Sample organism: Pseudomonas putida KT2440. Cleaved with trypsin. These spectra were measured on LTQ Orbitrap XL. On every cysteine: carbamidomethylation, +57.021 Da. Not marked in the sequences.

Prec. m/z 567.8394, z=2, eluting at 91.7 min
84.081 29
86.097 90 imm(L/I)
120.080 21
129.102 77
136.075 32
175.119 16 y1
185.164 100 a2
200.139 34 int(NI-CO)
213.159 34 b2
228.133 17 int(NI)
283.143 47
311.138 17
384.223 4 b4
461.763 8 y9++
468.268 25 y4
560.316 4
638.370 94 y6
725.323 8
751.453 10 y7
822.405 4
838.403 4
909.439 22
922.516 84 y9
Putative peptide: LVGNIGIGHVR
Reliability: confident
Molecular formula: C50H87N17O13 | Calculated mass: 1133.6669 Da | Mass error: -2.4 ppm | Organism: Pseudomonas putida | Neutral mass: 1133.664 Da | Order taken from the database: L1-V2, G3-N4, G6-I7, G8-V10